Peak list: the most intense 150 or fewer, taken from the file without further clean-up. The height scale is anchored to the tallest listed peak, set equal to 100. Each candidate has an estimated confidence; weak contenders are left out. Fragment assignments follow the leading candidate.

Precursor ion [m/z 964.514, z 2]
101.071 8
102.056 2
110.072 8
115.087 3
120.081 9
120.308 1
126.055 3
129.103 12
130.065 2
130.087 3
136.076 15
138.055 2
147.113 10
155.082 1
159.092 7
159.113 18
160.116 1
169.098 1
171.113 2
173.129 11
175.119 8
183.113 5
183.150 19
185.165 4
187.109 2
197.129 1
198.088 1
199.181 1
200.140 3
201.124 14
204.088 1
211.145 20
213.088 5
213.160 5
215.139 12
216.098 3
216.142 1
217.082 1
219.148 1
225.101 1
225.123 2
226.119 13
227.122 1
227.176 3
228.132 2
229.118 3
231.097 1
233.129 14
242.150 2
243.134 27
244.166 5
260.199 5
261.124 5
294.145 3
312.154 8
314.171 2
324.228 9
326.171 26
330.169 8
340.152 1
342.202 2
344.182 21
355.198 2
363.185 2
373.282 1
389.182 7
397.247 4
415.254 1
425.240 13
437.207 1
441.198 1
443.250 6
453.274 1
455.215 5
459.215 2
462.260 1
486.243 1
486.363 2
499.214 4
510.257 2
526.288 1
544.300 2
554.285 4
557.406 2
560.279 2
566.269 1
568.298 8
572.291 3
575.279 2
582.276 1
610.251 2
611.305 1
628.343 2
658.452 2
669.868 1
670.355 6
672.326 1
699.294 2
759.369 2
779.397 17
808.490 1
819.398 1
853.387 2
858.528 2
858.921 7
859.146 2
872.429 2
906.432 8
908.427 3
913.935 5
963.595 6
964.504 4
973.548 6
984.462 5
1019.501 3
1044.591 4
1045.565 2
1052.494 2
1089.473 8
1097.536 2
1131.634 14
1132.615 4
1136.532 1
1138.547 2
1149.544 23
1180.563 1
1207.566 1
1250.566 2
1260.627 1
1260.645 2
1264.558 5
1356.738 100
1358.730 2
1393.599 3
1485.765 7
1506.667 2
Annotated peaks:
147.113 y1
260.199 y2
373.282 y3
486.363 y4
557.406 y5
658.452 y6
858.528 y8
973.548 y9
1044.591 y10
1131.634 y11
1356.738 y13
1485.765 y14
243.134 b2
344.182 b3
443.250 b4
572.291 b5
129.103 y1-H2O
130.087 y1-NH3
669.868 y13-H2O++
670.355 y13-NH3++
225.123 b2-H2O
326.171 b3-H2O
425.240 b4-H2O
554.285 b5-H2O
779.397 b7-H2O
1052.494 b10-H2O
215.139 a2
415.254 a4
544.300 a5
173.129 internal TV-CO
183.113 internal TV-H2O
198.088 internal QS-H2O
199.181 internal LL-CO
201.124 internal TV
213.088 internal ET-H2O
216.098 internal QS
226.119 internal PQ
227.176 internal LL
229.118 internal VE
231.097 internal ET
312.154 internal ETV-H2O
330.169 internal ETV
499.214 internal PQSAD
101.071 immonium Q
102.056 immonium E
216.142 a2 M+1
227.122 internal PQ M+1
Possible sequences:
- LETVEPQSADAETALLLK: confident, 99%
Mods: none
Share of listed intensity explained: 54%
Species: Trypanosoma brucei
Neutral mass: 1927.013 Da
Residues whose order the peaks leave open: L1-E2, P6-Q7, A11-E12

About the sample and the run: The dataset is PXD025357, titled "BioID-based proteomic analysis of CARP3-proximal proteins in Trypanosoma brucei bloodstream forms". Taxon: Trypanosoma brucei. Protein cleavage by trypsin. The instrument in this experiment was Q Exactive. Where isotope peaks gave a fragment's charge, it was converted to its singly charged m/z.